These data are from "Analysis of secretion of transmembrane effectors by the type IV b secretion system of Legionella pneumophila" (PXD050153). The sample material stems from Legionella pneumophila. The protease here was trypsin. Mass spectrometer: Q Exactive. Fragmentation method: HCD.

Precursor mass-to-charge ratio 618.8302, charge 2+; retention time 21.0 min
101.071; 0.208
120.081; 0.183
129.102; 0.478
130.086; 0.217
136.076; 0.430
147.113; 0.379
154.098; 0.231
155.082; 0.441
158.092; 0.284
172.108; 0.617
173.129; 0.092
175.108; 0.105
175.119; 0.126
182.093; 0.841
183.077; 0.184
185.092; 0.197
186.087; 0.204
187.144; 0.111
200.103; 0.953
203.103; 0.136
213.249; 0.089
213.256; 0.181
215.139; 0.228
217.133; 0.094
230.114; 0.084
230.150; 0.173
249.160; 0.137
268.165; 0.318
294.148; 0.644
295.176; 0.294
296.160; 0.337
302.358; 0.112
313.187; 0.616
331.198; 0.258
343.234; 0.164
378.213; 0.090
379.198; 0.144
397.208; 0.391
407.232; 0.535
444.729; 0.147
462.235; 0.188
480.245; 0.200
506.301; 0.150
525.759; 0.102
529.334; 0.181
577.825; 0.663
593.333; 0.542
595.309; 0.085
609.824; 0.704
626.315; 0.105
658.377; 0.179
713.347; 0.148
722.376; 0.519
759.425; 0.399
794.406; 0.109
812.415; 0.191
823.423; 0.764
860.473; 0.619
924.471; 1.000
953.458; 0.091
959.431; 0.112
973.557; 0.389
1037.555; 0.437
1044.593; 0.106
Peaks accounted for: 924.471 y8, 200.103 b2, 182.093 b2-H2O, 823.423 y7, 609.824 precursor-H2O++, 294.148 y2, 860.473 y8-CH4SO, 172.108 a2, 313.187 b3, 593.333 y5, 407.232 y3, 722.376 y6, 129.102 y1-H2O, 1037.555 y9, 759.425 y7-CH4SO, 397.208 b4-NH3, 973.557 y9-CH4SO, 147.113 y1, 296.160 b3-NH3, 295.176 b3-H2O, 215.139 internal IT, 130.086 y1-NH3, 101.071 a1, 185.092 internal TT-H2O, 812.415 b8-H2O, 183.077 b2-NH3, 529.334 y5-CH4SO, 658.377 y6-CH4SO, 230.150 y2-CH4SO, 343.234 y3-CH4SO, 506.301 y4, 713.347 b7-H2O, 203.103 internal TT, 187.144 internal IT-CO, 1044.593 y10-CH4SO, 626.315 b6-H2O, 175.108 internal TT-CO
Peptide matches:
#1 QAITTESVLM[Oxidation]K, probability 99%
Modified residues: oxidation on M10
Calculated mass: 1235.6431 Da
Error: +2.2 ppm
Matched intensity: 73%
Bond coverage: 9 of 10
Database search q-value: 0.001
Measured neutral mass: 1235.646 Da
Residues whose order the peaks leave open: Q1-A2